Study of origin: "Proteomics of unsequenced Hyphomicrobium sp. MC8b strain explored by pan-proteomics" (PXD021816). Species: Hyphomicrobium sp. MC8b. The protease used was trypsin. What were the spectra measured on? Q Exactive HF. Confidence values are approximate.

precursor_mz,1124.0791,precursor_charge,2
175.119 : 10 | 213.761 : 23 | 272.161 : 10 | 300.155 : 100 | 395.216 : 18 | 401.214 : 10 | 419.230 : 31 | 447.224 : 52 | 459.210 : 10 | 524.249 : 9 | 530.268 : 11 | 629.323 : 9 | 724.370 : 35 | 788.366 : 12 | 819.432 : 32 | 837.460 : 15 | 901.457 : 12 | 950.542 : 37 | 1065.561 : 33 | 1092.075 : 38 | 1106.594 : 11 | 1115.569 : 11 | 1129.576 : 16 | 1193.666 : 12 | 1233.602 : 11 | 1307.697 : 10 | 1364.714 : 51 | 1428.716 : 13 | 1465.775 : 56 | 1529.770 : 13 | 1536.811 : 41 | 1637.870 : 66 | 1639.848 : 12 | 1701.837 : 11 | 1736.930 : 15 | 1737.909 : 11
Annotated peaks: none
What it could be: no peptide assigned